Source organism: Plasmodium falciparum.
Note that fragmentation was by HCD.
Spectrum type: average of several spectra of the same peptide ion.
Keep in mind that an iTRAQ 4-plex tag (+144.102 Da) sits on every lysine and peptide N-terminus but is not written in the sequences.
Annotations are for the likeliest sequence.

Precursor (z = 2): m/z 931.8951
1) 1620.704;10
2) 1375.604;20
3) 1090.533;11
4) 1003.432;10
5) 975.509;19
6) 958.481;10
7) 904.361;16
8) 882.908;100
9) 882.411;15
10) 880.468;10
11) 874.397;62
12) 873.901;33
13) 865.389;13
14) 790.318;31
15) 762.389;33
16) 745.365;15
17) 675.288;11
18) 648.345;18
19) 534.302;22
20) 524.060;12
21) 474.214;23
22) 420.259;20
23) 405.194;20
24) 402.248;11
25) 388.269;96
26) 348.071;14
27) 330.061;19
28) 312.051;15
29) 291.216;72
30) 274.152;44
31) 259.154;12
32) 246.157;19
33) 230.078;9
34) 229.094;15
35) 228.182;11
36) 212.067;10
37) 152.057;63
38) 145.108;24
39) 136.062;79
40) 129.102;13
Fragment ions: y1 = 291.216 | y2 = 420.259 | y3 = 534.302 | y4 = 648.345 | y5 = 762.389 | y7 = 975.509 | y8 = 1090.533 | b1 = 274.152 | b2 = 405.194 | y2-H2O = 402.248 | y5-NH3 = 745.365 | y7-NH3 = 958.481 | b3-H3PO4 = 474.214 | b5-H3PO4 = 675.288 | b6-H3PO4 = 790.318 | b7-H3PO4 = 904.361 | b8-H3PO4 = 1003.432 | a1 = 246.157 | precursor-H3PO4 2+ = 882.908 | internal NN = 229.094 | internal ND = 230.078 | cleaved tag = 145.108
Rank 1: EMS[+79.9663]SNDNVNNNEK [0.75]; or EMSS[+79.9663]NDNVNNNEK [0.20]